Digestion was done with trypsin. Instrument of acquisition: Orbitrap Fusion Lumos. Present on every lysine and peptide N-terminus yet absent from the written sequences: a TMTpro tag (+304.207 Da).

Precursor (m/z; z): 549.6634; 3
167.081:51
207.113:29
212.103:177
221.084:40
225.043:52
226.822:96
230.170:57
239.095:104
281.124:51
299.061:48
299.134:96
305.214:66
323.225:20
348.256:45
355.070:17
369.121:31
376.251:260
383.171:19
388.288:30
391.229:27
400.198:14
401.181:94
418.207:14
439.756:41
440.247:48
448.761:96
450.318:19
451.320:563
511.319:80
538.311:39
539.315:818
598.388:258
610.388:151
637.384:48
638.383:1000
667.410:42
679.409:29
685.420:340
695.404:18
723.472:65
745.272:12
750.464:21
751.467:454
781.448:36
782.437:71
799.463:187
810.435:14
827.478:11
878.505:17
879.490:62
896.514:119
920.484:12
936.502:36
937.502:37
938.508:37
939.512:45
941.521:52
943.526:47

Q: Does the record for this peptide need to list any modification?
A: No modification to report.

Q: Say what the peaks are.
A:
y1	451.320
y2	598.388
y3	685.420
y4	799.463
y5	896.514
y5 2+	448.761
b1	376.251
b2	539.315
b3	638.383
b4	751.467
y3-H2O	667.410
y4-H2O	781.448
y4-NH3	782.437
y4-H2O 2+	391.229
y5-H2O	878.505
y5-NH3	879.490
y5-H2O 2+	439.756
y5-NH3 2+	440.247
a1	348.256
a2	511.319
a3	610.388
a4	723.472
internal PN	212.103
internal PNS-H2O	281.124
internal PNS	299.134
intact tag	305.214

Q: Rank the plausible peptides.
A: AYVLPNSFK
Match confidence: 0.99